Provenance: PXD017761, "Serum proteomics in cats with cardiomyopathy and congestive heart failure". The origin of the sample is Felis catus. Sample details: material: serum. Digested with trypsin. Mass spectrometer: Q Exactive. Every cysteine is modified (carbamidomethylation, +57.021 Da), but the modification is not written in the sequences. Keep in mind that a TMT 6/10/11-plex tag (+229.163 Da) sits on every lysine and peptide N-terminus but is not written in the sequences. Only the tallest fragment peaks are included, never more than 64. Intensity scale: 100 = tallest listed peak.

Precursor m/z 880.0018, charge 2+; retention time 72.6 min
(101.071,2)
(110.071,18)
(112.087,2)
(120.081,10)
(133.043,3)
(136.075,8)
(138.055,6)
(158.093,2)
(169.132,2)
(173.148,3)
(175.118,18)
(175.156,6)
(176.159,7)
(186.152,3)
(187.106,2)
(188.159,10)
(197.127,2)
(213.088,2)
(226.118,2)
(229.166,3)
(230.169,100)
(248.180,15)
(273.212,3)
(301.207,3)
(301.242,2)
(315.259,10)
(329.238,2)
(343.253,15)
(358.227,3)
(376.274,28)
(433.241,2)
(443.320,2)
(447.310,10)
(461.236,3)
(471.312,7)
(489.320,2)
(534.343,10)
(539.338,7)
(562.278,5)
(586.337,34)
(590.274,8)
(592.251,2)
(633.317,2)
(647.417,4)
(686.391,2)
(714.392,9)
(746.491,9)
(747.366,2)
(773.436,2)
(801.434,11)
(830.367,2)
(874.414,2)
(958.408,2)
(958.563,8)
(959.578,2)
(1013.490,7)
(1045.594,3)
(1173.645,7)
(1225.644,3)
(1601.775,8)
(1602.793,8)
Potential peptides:
* LQDQSPDVLSAK (firm)
Molecular formula: C71[13C]8H133N17[15N]2O25
Monoisotopic mass: 1757.9929 Da
Precursor mass error: -2.2 ppm
Share of listed intensity explained: 58%
Backbone bonds with an ion: 10 of 11
Source protein: Inter-alpha-trypsin inhibitor heavy chain 4 (ITIH4, A0ABI7XZM6)
Species: Felis catus
Residues the ladder does not order: P6-D7
Matched peaks: 101.071 (immonium Q) | 230.169 (whole tag) | 315.259 (a1) | 343.253 (b1) | 376.274 (y1) | 443.320 (a2) | 447.310 (y2) | 471.312 (b2) | 534.343 (y3) | 586.337 (b3) | 647.417 (y4) | 714.392 (b4) | 746.491 (y5) | 801.434 (b5) | 958.563 (y7) | 1013.490 (b7) | 1045.594 (y8) | 1173.645 (y9) | 1225.644 (b9)